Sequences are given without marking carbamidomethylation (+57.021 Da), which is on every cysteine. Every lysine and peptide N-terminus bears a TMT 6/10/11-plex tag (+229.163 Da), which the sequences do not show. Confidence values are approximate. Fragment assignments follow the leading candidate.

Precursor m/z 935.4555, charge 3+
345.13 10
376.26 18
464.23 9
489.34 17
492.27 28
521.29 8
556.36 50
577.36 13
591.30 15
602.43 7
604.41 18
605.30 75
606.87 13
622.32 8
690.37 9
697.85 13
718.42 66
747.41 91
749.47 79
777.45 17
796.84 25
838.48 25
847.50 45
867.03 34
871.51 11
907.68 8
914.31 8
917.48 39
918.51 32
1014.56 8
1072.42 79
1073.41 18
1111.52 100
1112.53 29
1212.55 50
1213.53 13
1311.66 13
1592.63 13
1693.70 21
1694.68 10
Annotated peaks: [(556.36, "y10 2+"), (606.87, "y11 2+"), (690.37, "b4-H2O"), (697.85, "b10 2+ or y13-NH3 2+"), (747.41, "b11 2+"), (796.84, "b12 2+"), (838.48, "b13-H2O 2+"), (847.50, "b13 2+"), (867.03, "y16 2+"), (917.48, "y8"), (1014.56, "y9"), (1072.42, "b7 or b17 2+"), (1111.52, "y10"), (1112.53, "y10 isotope"), (1212.55, "y11"), (1213.53, "y11 isotope"), (1311.66, "y12"), (1592.63, "b12"), (1693.70, "b13"), (1694.68, "b13 isotope")]
Rank 1: SDEFGCM(ox)PPQVVTPPQQSIQASR [0.90]
Mods: oxidation on M7
Mass error: -0.9 ppm
Cleavages seen: 6 of 22
Protein match: Basement membrane-specific heparan sulfate proteoglycan core protein (Hspg2, Q05793)
Residues: 398-420
Organism: Mus musculus
Observed mass: 2803.345 Da
Order not shown by the fragments: S1-M7, P8-V11, Q16-R23

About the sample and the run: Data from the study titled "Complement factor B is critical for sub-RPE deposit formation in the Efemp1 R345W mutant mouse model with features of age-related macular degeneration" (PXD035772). This one is from Mus musculus. For digestion, trypsin was used. MS2 spectra: CID, acquired on Orbitrap Fusion Lumos. Fragment tolerance: 0.5 m/z.